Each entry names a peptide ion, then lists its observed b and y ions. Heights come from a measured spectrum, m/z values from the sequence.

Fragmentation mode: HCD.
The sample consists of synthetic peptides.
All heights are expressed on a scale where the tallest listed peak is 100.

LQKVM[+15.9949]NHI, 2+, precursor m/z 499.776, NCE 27
242.150 70 b2
379.205 28 y6++
434.229 45 b7++
443.234 66 y7++
530.239 20 y4
629.308 50 y5
757.403 100 y6

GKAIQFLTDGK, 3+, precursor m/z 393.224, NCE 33
147.113 32 y1
186.124 36 b2
204.134 100 y2
249.655 3 b5++
257.161 18 b3
319.161 46 y3
370.245 27 b4
420.209 92 y4
498.303 13 b5
533.293 36 y5
645.372 10 b6
680.361 18 y6

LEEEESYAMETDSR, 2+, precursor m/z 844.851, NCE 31
175.119 7 y1
243.134 68 b2
262.151 46 y2
372.177 25 b3
377.178 6 y3
478.226 27 y4
501.219 8 b4
607.268 36 y5
738.309 49 y6
809.346 100 y7
972.409 59 y8
1059.441 90 y9
1188.484 48 y10
1317.526 31 y11
1446.569 28 y12

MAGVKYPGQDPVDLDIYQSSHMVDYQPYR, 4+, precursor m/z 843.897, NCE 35
175.119 34 y1
203.085 45 b2
260.106 38 b3
338.182 4 y2
359.175 20 b4
435.235 45 y3
487.270 6 b5
524.250 5 b10++
563.294 14 y4
604.779 8 y9++
650.333 47 b6
691.812 4 y11++
726.357 100 y5
755.841 5 y12++
804.407 7 b8
837.372 10 y13++
841.384 38 y6
893.914 8 y14++
932.466 7 b9
937.432 8 b25+++
940.452 40 y7
951.428 6 y15++
1047.493 28 b10
1065.484 10 y17++
1071.493 45 y8
1163.544 5 y19++
1208.552 27 y9
1295.584 23 y10
1313.598 4 y22++
1382.616 39 y11
1510.674 11 y12
1673.738 15 y13

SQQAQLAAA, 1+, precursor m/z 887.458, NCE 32
161.092 4 y2
216.098 65 b2
344.156 100 b3
415.194 86 b4
543.252 24 b5
656.336 32 b6
727.373 15 b7
798.410 6 b8

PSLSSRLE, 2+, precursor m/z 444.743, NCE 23
148.060 2 y1
185.092 44 b2
261.145 1 y2
298.176 9 b3
314.674 2 b6++
352.701 1 y6++
371.216 5 b7++
385.208 4 b4
396.217 2 y7++
417.246 2 y3
472.240 1 b5
504.278 15 y4
591.310 77 y5
628.341 2 b6
704.394 70 y6
741.425 1 b7
791.426 100 y7

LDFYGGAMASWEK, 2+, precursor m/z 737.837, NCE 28
147.113 4 y1
229.118 22 b2
276.155 4 y2
376.187 33 b3
462.235 7 y3
539.250 2 b4
549.267 11 y4
550.247 4 y10++
596.271 2 b5
620.304 12 y5
623.782 7 y11++
653.293 1 b6
724.330 1 b7
751.344 16 y6
822.381 8 y7
855.371 1 b8
879.403 25 y8
936.424 100 y9
1099.488 41 y10
1246.556 12 y11
1361.583 7 y12

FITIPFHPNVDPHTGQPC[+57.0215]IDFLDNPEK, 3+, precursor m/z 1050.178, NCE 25
261.160 3 b2
362.207 13 b3
373.208 8 y3
487.251 10 y4
856.472 4 b7
862.430 3 y7
901.455 11 b16++
934.436 100 y16++
1147.031 8 y20++
1281.663 56 b11
1331.642 3 b23++
1337.621 18 y23++

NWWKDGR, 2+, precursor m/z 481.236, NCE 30
175.119 3 y1
232.140 51 y2
238.135 1 y4++
301.130 21 b2
331.174 8 y5++
347.167 22 y3
424.214 21 y6++
475.262 42 y4
487.209 7 b3
661.342 100 y5
730.331 6 b5
847.421 3 y6

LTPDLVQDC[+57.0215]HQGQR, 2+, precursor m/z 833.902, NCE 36
175.119 30 y1
215.139 8 b2
360.199 24 y3
488.258 25 y4
514.720 6 y8++
625.316 10 y5
726.836 40 y12++
785.347 68 y6
900.374 57 y7
1028.433 100 y8
1127.501 43 y9
1240.585 9 y10
1452.665 8 y12

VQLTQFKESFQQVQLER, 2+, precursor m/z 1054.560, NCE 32
175.119 36 y1
228.134 98 b2
304.162 10 y2
341.218 29 b3
417.246 18 y3
442.266 16 b4
545.304 36 y4
570.325 10 b5
644.373 20 y5
696.367 12 y11++
717.393 10 b6
769.902 13 y12++
772.431 22 y6
833.931 6 y13++
845.488 4 b7
884.455 33 y14++
900.490 26 y7
940.997 29 y15++
974.531 16 b8
1005.026 13 y16++
1047.558 31 y8
1061.563 5 b9
1134.590 86 y9
1208.631 2 b10
1263.633 100 y10
1336.690 4 b11
1391.728 75 y11
1464.748 3 b12
1538.796 70 y12
1666.855 27 y13
1767.902 26 y14
1880.986 13 y15